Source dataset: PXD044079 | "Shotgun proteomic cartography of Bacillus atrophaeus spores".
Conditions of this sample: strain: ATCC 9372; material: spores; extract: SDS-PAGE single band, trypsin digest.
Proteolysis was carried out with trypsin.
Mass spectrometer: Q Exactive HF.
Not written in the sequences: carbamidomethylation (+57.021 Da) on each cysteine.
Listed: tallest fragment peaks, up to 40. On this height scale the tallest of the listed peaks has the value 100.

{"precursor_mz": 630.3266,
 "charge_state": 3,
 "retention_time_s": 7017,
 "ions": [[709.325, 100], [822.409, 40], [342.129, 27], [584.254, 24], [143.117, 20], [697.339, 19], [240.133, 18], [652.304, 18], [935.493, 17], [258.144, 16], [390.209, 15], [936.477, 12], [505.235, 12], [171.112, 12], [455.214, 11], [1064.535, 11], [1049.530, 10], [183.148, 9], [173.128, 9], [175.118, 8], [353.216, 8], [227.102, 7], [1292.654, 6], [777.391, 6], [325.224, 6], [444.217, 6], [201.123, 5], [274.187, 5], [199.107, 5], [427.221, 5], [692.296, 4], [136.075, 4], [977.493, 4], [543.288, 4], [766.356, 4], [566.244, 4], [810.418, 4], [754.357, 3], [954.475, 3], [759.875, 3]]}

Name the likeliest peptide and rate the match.
GLSIPEDLEIIGFDNTR
Est. probability: 99%

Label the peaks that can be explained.
143.117 = a2+ | 171.112 = b2+ | 173.128 = int(LS-CO) | 175.118 = y1+ | 199.107 = int(PE-CO) | 201.123 = int(LS) | 227.102 = int(PE) | 240.133 = b3-H2O+ | 258.144 = b3+ | 342.129 = int(PED) | 353.216 = b4-H2O+ | 390.209 = y3+ | 427.221 = int(SIPE) | 455.214 = int(IPED) | 505.235 = y4+ | 584.254 = int(PEDLE) | 652.304 = y5+ | 692.296 = y6-NH3+ | 697.339 = int(PEDLEI) | 709.325 = y6+ | 759.875 = y13++ | 822.409 = y7+ | 935.493 = y8+ | 954.475 = b9+ | 1064.535 = y9+ | 1292.654 = y11+

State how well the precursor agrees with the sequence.
Expected m/z 630.3265; deviation +0.1 ppm.

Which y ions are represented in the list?
y1, y3, y4, y5, y6, y7, y8, y9, y11 and y13.

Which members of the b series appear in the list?
b2, b3 and b9.

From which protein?
Catabolite control protein A (BATR1942_12680, A0ABM5M003), residues 263 to 279.